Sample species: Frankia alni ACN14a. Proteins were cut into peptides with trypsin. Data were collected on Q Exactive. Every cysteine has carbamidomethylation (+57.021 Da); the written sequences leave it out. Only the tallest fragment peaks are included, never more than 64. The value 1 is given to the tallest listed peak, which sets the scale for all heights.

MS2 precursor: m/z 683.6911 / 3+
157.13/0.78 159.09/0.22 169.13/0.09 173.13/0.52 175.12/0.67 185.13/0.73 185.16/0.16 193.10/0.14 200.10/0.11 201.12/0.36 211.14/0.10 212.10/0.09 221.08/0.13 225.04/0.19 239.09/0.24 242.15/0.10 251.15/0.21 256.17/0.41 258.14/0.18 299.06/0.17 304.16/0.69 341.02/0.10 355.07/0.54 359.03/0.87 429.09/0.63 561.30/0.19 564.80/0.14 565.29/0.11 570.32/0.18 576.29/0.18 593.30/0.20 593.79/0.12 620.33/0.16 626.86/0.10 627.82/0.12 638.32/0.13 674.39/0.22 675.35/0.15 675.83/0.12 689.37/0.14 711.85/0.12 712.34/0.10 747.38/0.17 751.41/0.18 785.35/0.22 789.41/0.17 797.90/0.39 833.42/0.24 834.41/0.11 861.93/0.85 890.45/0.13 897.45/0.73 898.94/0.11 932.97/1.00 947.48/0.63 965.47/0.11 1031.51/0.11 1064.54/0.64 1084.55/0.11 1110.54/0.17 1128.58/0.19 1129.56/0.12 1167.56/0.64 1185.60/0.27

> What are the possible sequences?
#1 ALAAGATAVRPVADQFYGDR	near certain

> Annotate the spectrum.
175.12 [y1+], 785.35 [y6+], 747.38 [y13++], 797.90 [y14++], 833.42 [y15++], 861.93 [y16++], 897.45 [y17++], 932.97 [y18++], 185.13 [b2+], 256.17 [b3+], 157.13 [a2+], 200.10 [int AAG]

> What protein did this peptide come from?
Conserved protein glyoxalase and dihydroxybiphenyl dioxygenase domain (FRAAL1590, Q0RQD0), residues 99 to 118.

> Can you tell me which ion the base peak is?
The ion at m/z 932.97 is y18++, corresponding to the last 18 residues (AAGATAVRPVADQFYGDR), charge 2+.

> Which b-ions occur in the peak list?
b2 and b3.